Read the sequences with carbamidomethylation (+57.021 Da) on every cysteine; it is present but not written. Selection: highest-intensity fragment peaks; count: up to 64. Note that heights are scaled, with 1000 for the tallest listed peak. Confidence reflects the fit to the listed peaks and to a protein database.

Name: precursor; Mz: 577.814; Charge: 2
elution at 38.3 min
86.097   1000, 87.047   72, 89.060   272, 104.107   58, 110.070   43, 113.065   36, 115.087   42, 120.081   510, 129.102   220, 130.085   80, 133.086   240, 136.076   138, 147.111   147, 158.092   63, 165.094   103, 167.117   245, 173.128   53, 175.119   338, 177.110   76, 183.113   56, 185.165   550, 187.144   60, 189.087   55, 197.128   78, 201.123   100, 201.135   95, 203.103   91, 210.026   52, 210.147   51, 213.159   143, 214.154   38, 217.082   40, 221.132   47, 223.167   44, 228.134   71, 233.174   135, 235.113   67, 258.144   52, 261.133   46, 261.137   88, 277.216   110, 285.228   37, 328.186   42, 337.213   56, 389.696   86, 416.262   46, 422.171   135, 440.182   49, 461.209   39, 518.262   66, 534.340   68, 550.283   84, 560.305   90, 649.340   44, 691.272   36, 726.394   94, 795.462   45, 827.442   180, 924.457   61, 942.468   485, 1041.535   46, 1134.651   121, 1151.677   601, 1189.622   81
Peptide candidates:
- LVDTFYQIR (confidence 0.99)
Modified residues: none; Elemental formula: C54H83N13O15; Monoisotopic mass: 1153.6132 Da; Share of listed intensity explained: 45%; Measured neutral mass: 1153.613 Da; Residues whose order the peaks leave open: F5-Y6, Q7-I8
Peak labels: 175.119 = y1, 416.262 = y3, 726.394 = y5, 827.442 = y6, 942.468 = y7, 1041.535 = y8, 213.159 = b2, 328.186 = b3, 158.092 = y1-NH3, 924.457 = y7-H2O, 185.165 = a2, 189.087 = internal-DT-CO, 217.082 = internal-DT, 86.097 = imm. L/I, 120.081 = imm. F, 136.076 = imm. Y

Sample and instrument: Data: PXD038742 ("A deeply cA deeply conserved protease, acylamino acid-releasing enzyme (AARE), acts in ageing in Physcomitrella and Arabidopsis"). Experimental condition: organism: Physcomitrella patens. Proteolysis was carried out with trypsin. These spectra were measured on Q Exactive.